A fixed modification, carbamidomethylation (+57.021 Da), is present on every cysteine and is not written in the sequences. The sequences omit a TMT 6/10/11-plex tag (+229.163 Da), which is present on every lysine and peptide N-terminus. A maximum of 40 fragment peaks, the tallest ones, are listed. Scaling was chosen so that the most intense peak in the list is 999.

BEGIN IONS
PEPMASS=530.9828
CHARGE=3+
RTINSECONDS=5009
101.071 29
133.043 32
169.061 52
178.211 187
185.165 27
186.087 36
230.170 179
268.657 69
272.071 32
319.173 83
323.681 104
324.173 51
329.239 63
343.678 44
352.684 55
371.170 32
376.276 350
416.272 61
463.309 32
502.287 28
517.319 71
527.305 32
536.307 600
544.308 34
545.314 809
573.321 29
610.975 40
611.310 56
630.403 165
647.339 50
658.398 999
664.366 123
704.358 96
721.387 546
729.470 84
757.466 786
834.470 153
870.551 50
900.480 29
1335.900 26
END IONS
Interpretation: VSEIVIGQCK (prob. 0.99)
Modified residues: only the fixed ones | Formula: C64[13C]8H125N15[15N]2O20S | Matched intensity: 87% | Organism: Felis catus | Measured neutral mass: 1589.927 Da | Order not shown by the fragments: none
Labelled peaks: Q immonium (101.071), C(cam) immonium (133.043), internal GQ (186.087), whole tag (230.170), y2^2 (268.657), y3-NH3^2 (324.173), b1 (329.239), y4-NH3^2 (352.684), y1 (376.276), b2 (416.272), a3 (517.319), b3-H2O (527.305), y2 (536.307), b3 (545.314), a4 (630.403), y3-NH3 (647.339), b4 (658.398), y3 (664.366), y4-NH3 (704.358), y4 (721.387), a5 (729.470), b5 (757.466), y5 (834.470), b6 (870.551)

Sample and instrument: Sample organism: Felis catus. The study sought serum protein biomarkers for early detection of chronic kidney disease in domestic cats. Serum from cats with chronic kidney disease and healthy control cats was profiled by shotgun proteomics in two independent cohorts. Protein cleavage by trypsin. Source instrument: Orbitrap Fusion Lumos.